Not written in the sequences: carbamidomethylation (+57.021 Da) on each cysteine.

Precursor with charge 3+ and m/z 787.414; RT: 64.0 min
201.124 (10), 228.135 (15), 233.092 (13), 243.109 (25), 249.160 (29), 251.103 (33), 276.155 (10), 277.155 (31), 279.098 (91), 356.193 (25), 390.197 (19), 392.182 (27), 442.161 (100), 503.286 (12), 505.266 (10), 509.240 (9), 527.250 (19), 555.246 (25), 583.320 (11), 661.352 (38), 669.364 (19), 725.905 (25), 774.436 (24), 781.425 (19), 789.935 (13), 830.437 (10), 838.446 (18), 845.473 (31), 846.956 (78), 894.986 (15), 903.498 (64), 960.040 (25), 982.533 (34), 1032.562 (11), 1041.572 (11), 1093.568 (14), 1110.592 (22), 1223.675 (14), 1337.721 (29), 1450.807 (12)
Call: YDYLINQLNIQHALGTLNEK
Estimated confidence: 0.99
Mods: none
Theoretical neutral mass: 2359.2172 Da
Share of listed intensity explained: 93%
Bonds covered: 16 of 19
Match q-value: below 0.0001
Protein: Outer membrane protein TolC (tolC, A0A6L9JMY8)
Residues: 405-424
Protein's organism: Photorhabdus laumondii
Order not fixed by the main ion series: Y1-D2, G15-T16, E19-K20
Explained peaks:
201.124 10 ?
228.135 15 int(IN)
233.092 13 ?
243.109 25 int(NQ)
249.160 29 int(YL-CO)
251.103 33 a(2)
276.155 10 y(2)
277.155 31 int(YL)
279.098 91 b(2)
356.193 25 int(INQ)
390.197 19 y(3)
392.182 27 int(DYL)
442.161 100 b(3)
503.286 12 y(4)
505.266 10 int(DYLI)
509.240 9 ?
527.250 19 a(4)
555.246 25 b(4)
583.320 11 ?
661.352 38 y(6)
669.364 19 y(12)^2
725.905 25 y(13)^2
774.436 24 y(7)
781.425 19 ?
789.935 13 y(14)^2
830.437 10 ?
838.446 18 y(15)-NH3^2
845.473 31 y(8)
846.956 78 y(15)^2
894.986 15 y(16)-NH3^2
903.498 64 y(16)^2
960.040 25 y(17)^2
982.533 34 y(9)
1032.562 11 y(18)-H2O^2
1041.572 11 y(18)^2
1093.568 14 y(10)-NH3
1110.592 22 y(10)
1223.675 14 y(11)
1337.721 29 y(12)
1450.807 12 y(13)

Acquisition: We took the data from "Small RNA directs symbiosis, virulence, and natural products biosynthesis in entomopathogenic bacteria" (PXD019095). The sample was prepared from Photorhabdus laumondii. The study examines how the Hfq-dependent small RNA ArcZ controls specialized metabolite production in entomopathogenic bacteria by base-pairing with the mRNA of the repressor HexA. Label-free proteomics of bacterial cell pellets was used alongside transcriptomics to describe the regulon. The sample was digested using trypsin. Run on Q Exactive.